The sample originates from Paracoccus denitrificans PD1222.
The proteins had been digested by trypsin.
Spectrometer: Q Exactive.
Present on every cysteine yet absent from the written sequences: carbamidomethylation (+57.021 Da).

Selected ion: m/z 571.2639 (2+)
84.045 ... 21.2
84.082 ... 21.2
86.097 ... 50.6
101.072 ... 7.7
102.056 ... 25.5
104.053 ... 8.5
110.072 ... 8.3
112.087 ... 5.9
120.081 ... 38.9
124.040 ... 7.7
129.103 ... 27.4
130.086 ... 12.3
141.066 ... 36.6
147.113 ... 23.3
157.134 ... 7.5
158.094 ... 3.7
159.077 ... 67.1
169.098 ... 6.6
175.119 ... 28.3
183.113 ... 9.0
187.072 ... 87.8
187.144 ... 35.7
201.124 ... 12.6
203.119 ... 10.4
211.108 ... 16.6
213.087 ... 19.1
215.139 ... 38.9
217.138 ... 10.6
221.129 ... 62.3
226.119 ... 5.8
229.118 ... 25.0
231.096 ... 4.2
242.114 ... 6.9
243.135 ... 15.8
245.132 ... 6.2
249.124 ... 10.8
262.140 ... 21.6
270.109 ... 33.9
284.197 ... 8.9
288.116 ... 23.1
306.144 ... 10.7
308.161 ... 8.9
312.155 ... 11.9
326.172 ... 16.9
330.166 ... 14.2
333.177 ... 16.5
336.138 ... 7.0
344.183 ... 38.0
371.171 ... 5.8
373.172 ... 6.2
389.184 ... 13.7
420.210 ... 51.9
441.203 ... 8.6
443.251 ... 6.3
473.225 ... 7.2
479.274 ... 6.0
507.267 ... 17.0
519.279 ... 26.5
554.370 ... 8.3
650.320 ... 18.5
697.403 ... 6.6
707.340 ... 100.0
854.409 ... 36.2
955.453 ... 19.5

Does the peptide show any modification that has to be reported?
No modifications to list.

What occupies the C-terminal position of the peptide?
That is lysine (K).

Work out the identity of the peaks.
707.340 -> y7, 187.072 -> b2, 159.077 -> a2, 221.129 -> internal TF-CO, 420.210 -> y4, 120.081 -> imm(F), 854.409 -> y8, 270.109 -> b3-H2O, 129.103 -> y1-H2O, 519.279 -> y5, 102.056 -> imm(E), 147.113 -> y1, 262.140 -> y2, 84.082 -> imm(K-NH3), 84.045 -> imm(E-H2O), 955.453 -> y9, 213.087 -> internal ET-H2O, 650.320 -> y6, 333.177 -> y3, 389.184 -> internal MVSA, 130.086 -> y1-NH3, 249.124 -> internal TF, 306.144 -> internal TFG, 104.053 -> imm(M), 336.138 -> internal FGM, 373.172 -> internal VSAD, 231.096 -> internal ET

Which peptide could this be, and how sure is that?
GETFGMVSADK
Estimated probability: 99%